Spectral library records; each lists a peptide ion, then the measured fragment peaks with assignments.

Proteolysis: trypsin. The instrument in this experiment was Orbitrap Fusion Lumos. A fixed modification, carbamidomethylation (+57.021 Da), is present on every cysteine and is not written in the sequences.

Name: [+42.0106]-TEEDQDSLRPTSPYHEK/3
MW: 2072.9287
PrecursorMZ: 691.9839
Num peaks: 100
195.08 5
204.09 3
211.07 3
213.09 7
227.10 5
231.10 9 int. EE-CO
239.11 4 int. HE-CO
240.13 4
241.08 19 int. EE-H2O
244.09 6 int. DQ
249.10 4 int. HE-H2O
255.10 36 b2-H2O
258.14 20 y2-H2O
259.09 11 int. EE
267.11 13 int. HE
273.11 3 b2
276.16 16 y2
285.12 5
356.11 9 int. EED-H2O
357.22 4 int. SLR
373.13 4 int. EDQ
374.12 3 int. EED
395.21 5 y3-H2O
413.22 36 y3
527.23 4
576.28 5
585.30 4
619.30 3
655.32 4 y5-H2O
673.33 30 y5
760.36 11 y6
770.38 6 y13-H2O 2+
812.36 5
827.89 3 y14-H2O 2+
844.38 9 y7-NH3
861.41 3 y7
874.48 4
884.40 5
892.42 10 y15-H2O 2+
901.93 7
902.44 18
903.48 4
940.45 5 y8-H2O
955.42 8 b16-H2O 2+
958.46 48 y8
965.47 4
973.43 5
982.46 3
989.50 7
1000.47 5
1017.50 12
1039.52 5
1100.53 4
1111.51 3
1114.56 31 y9
1117.56 10
1128.52 9
1145.55 10
1146.57 4
1154.55 11
1227.65 11 y10
1232.59 16
1260.59 30
1265.59 8
1283.62 13
1296.68 6 y11-H2O
1314.68 70 y11
1344.64 5
1361.63 14
1365.61 14
1369.66 6
1371.63 5
1372.62 3
1382.60 37
1389.63 29
1394.64 9
1397.65 18
1411.67 16
1429.70 81 y12
1490.68 4
1498.70 9
1500.68 4
1501.67 5
1518.68 7
1519.67 8
1522.73 8
1526.69 20
1540.74 54 y13-NH3
1548.72 4
1557.77 63 y13
1627.75 6
1637.73 14
1655.75 32 y14-NH3
1672.79 100 y14
1765.81 6
1784.81 35 y15-NH3
1801.84 58 y15
1894.85 14
1912.87 32 y16-H2O
1930.88 45 y16
Certainty: 0.99